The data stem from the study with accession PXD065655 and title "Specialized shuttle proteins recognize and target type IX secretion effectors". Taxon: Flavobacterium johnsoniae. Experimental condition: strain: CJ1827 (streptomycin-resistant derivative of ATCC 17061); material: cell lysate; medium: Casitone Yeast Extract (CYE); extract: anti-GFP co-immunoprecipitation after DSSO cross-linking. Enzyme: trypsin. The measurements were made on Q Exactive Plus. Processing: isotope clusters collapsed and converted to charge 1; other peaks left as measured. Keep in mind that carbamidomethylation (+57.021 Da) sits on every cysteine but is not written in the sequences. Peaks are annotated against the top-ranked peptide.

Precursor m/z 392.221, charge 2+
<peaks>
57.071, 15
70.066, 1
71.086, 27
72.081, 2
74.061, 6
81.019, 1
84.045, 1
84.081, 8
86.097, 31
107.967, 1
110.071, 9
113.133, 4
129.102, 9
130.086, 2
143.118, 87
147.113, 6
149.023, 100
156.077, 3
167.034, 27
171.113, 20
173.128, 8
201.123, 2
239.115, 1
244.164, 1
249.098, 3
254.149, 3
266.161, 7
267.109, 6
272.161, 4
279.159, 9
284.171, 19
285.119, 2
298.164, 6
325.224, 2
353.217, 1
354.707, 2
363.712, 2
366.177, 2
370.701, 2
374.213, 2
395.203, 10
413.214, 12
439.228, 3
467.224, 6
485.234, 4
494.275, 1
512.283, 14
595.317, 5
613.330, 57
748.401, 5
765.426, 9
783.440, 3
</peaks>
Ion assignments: y1 = 147.113, y2 = 284.171, y3 = 413.214, y4 = 512.283, y5 = 613.330, y6++ = 363.712, b2 = 171.113, b3 = 272.161, y1-H2O = 129.102, y1-NH3 = 130.086, y2-H2O = 266.161, y3-H2O = 395.203, y4-H2O = 494.275, y5-H2O = 595.317, y5-H2O++ = 298.164, y6-H2O++ = 354.707, b3-H2O = 254.149, b4-H2O = 353.217, a2 = 143.118, a3 = 244.164, precursor = 783.440, int TV-CO = 173.128, int TV = 201.123, int EH-CO = 239.115, int EH-H2O = 249.098, int EH = 267.109, int VEH = 366.177, int TVEH = 467.224, imm(V) = 72.081, imm(T) = 74.061, imm(E-H2O) = 84.045, imm(K-NH3) = 84.081, imm(L/I) = 86.097, imm(H) = 110.071
Match: GLTVEHK (high, 99%)
Calculated monoisotopic mass: 782.4287 Da
Backbone bonds with an ion: 6 of 6
Organism: Flavobacterium johnsoniae